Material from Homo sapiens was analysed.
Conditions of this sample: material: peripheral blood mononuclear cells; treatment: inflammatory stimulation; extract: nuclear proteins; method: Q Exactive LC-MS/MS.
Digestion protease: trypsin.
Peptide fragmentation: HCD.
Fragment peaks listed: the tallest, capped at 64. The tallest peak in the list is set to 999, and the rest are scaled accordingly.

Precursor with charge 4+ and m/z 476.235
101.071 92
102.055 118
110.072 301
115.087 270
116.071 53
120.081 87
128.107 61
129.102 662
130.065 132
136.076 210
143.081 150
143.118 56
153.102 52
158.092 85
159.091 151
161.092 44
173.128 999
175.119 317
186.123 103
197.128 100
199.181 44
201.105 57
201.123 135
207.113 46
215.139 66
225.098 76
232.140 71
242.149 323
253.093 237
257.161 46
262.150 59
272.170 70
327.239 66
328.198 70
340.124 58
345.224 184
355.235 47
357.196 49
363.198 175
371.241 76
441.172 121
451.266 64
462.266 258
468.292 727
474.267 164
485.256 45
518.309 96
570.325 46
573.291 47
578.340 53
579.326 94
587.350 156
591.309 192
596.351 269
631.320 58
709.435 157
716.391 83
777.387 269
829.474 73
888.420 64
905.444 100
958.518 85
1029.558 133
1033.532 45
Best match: SLTSHDPMKQWEVTSR
Match confidence: confident
Competing matches: none
Mods: none
Molecular formula: C81H128N24O27S
Protein match: Phosphatidylinositol 3,4,5-trisphosphate 5-phosphatase 1 (INPP5D, Q92835)
Location: 883-898
Neutral mass: 1900.911 Da
Explained peaks: y1 at 175.119 | y2 at 262.150 | y3 at 363.198 | y4 at 462.266 | y5 at 591.309 | y6 at 777.387 | y7 at 905.444 | y8 at 1033.532 | y10^2+ at 631.320 | b2 at 201.123 | y1-NH3 at 158.092 | y7-NH3 at 888.420 | a2 at 173.128 | internal-SHD at 340.124 | internal-PMK at 357.196 | internal-TSHD at 441.172 | internal-PMKQ at 485.256 | imm(Q) at 101.071 | imm(E) at 102.055 | imm(H) at 110.072 | imm(W) at 159.091
Looks chimeric with: AGLLQPPVR [z=2] - b3 at 242.149 | b4 at 355.235 | y3 at 371.241 | y4 at 468.292 | y5 at 596.351 | y6 at 709.435